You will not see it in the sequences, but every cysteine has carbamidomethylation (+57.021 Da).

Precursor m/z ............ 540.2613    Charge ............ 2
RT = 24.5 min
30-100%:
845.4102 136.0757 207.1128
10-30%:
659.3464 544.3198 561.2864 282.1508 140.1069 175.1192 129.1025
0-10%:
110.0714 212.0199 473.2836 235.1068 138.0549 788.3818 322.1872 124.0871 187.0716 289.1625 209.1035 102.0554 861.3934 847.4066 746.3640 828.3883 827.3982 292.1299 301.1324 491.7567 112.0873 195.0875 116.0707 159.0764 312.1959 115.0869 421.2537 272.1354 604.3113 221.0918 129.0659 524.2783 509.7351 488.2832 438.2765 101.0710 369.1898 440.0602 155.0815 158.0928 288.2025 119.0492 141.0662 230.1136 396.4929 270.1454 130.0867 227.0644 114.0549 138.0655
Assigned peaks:
y1 +R	175.12
y2 +N	289.16
y3 +K[+56.0262]	473.28
y4 +A	544.32
y5 +D	659.35
y6 +E	788.38
y7 +G	845.41
b2 +AY	235.11
b3 +G	292.13
y1-NH3	158.09
y2-NH3	272.14
y7-H2O	827.40
y7-NH3	828.39
a2	207.11
int(GE-CO)	159.08
int(GE)	187.07
int(YG)	221.09
imm. E	102.06
imm. R-NH3	112.09
imm. Y	136.08
Candidate sequences:
  AYGEDAK[+56.0262]NR | 0.90
Formula: C45H70N14O17
Theoretical neutral mass: 1078.5043 Da
Precursor error: +3.4 ppm
Matched intensity: 67%
Cleavages seen: 7 of 8
Protein match: Uncharacterized protein YGR130C (YGR130C, P53278)
Species: Saccharomyces cerevisiae
Precursor neutral mass: 1078.508 Da

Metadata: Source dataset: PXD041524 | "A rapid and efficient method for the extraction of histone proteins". The sample analysed here came from Saccharomyces cerevisiae. The study develops a filter-aided sample preparation method using acidified ethanol to extract histones from yeast and mammalian cells, aiming to preserve histone integrity and prevent H3 N-terminal clipping. Histone modifications are then profiled by LC-MS/MS, including in fungal clinical isolates available in small amounts. Digestion protease: trypsin. Which instrument? Q Exactive HF.